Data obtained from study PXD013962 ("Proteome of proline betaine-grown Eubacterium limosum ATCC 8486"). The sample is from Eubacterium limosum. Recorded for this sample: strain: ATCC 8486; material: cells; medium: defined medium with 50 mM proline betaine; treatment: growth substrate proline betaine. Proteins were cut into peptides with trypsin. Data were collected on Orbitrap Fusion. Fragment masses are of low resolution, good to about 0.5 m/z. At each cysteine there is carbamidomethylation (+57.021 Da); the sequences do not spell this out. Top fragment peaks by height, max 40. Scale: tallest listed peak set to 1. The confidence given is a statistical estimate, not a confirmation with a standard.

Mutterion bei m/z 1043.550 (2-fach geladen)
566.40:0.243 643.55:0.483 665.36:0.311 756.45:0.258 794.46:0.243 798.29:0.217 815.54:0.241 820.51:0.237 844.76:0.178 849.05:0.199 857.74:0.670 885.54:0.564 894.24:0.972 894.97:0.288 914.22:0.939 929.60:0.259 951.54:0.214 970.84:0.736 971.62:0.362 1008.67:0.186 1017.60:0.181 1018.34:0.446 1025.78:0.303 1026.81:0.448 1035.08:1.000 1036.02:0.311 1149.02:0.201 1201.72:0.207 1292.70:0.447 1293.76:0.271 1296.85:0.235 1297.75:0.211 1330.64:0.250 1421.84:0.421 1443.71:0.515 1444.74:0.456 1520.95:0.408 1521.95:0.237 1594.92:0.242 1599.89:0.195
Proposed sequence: AIDHEVEGNHVEIGVNLLK, almost certain, 99%
PTMs: none | Chemical formula: C91H148N26O30 | Share of listed intensity explained: 61% | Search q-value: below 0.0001 | Precursor neutral mass: 2085.085 Da
What each peak is: b5 566.40 | y6 643.55 | b6 665.36 | y7 756.45 | b7 794.46 | b16 2+ 857.74 | y8 885.54 | y16 2+ 894.24 | b17 2+ 914.22 | y17 2+ 951.54 | b18 2+ 970.84 | b11 1201.72 | y12 1292.70 | y12 M+1 1293.76 | b12 1330.64 | y13 1421.84 | b13 1443.71 | b13 M+1 1444.74 | y14 1520.95 | y14 M+1 1521.95 | b15 1599.89